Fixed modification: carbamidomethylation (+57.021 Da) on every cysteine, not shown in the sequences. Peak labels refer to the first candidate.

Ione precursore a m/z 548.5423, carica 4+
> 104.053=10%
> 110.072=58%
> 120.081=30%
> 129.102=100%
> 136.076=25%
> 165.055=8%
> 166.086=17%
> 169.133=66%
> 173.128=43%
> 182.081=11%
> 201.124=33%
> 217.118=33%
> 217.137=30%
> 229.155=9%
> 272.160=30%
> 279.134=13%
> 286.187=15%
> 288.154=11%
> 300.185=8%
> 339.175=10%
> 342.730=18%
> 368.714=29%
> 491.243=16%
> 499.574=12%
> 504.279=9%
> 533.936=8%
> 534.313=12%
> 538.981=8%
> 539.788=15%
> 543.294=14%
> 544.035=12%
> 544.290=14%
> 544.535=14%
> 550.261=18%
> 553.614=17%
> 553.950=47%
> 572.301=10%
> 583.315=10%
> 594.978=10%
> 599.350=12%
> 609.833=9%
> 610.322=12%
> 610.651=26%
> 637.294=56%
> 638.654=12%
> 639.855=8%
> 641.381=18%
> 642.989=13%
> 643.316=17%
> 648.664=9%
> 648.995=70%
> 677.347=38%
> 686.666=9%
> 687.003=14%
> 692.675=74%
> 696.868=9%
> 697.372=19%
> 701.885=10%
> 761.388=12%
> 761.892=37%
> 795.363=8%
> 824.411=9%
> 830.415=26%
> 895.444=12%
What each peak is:
136.076 immonium Y
182.081 y(1)
279.134 y(2)
300.185 b(6) 2+
544.035 prec-H2O 4+
544.290 prec-NH3 4+
550.261 y(4)
637.294 y(5)
641.381 b(12) 2+
795.363 y(7)
Match: SGRKAVIVKNIDDGTSDRPY - 0.90
Molecular formula: C93H155N29O32
Calculated monoisotopic mass: 2190.1393 Da
Error: +0.4 ppm
Source protein: Large ribosomal subunit protein eL27 (RPL27, P61353)

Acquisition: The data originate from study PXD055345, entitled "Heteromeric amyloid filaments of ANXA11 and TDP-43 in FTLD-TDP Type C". The sample material stems from Homo sapiens. Recorded for this sample: material: prefrontal cortex, sarkosyl-insoluble filament extract; clinical group: FTLD-TDP type C; extract: sarkosyl-insoluble, chymotrypsin digest; fraction: 4. Proteolytic enzyme: chymotrypsin. MS instrument: Q Exactive Plus | fragmentation: HCD.